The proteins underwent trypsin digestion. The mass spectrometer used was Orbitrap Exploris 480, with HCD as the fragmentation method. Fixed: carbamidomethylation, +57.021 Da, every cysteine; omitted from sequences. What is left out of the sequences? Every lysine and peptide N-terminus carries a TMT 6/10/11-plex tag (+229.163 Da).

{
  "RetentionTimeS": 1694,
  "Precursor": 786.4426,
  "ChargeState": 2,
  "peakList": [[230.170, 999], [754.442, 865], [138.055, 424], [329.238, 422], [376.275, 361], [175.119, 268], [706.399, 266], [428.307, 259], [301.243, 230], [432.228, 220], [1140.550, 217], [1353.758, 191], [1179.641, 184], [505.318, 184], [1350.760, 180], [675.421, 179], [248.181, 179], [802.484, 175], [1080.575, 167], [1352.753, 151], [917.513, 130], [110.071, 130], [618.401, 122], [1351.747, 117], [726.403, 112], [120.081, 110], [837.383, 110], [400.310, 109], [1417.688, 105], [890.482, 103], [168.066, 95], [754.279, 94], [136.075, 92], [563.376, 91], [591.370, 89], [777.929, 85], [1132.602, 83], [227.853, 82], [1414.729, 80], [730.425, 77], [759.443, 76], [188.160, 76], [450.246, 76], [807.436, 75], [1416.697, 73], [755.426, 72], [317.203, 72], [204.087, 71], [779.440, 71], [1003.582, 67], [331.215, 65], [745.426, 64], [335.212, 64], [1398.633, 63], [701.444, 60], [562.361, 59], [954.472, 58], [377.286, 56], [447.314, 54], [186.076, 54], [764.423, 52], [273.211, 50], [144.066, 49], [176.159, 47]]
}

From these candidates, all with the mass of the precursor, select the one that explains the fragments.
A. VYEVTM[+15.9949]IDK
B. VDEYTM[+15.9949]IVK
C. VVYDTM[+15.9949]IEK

Candidate C: VVYDTM[+15.9949]IEK. b and y ions with a match: 3 for A, 2 for B and 9 for C.

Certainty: high, 99%
Marked peaks:
- imm. Y, 136.075
- whole tag, 230.170
- a1, 301.243
- b1, 329.238
- y1, 376.275
- a2, 400.310
- b2, 428.307
- y2, 505.318
- a3, 563.376
- b3, 591.370
- y3, 618.401
- b4, 706.399
- parent-CH4SO++, 754.442
- parent-NH3++, 777.929
- y5-CH4SO, 802.484
- b5, 807.436
- b6-CH4SO, 890.482
- y6-CH4SO, 917.513
- b6, 954.472
- y7-CH4SO, 1080.575
- b8-CH4SO, 1132.602
- y8-CH4SO, 1179.641